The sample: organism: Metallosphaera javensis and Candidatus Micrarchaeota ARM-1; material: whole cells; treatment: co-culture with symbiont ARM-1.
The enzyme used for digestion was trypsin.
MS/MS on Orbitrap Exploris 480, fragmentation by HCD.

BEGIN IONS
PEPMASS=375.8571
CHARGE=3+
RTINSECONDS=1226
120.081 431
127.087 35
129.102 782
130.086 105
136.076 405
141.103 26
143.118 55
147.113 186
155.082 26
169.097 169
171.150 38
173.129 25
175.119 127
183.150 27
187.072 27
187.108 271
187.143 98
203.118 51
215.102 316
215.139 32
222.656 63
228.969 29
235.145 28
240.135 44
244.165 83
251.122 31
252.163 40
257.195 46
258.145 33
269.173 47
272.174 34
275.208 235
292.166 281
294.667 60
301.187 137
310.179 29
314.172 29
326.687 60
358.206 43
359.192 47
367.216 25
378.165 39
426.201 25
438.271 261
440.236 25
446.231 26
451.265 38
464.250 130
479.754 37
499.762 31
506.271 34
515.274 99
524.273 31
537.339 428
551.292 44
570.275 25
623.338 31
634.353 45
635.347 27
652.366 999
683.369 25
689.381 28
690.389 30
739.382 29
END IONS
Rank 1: EKEGAFYGPK (99%)
Mods: none | Chemical formula: C52H76N12O16 | Bond coverage: 6 of 9 | Precursor neutral mass: 1124.549 Da | Order taken from the database: E1-K2, G4-F6
Assignments:
- 120.081: immonium F
- 129.102: y(1)-H2O+
- 130.086: y(1)-NH3+
- 136.076: immonium Y
- 147.113: y(1)+
- 240.135: b(2)-H2O+
- 244.165: y(2)+
- 258.145: b(2)+
- 301.187: y(3)+
- 359.192: a(3)+
- 426.201: b(4)-H2O+
- 464.250: y(4)+
- 739.382: y(7)+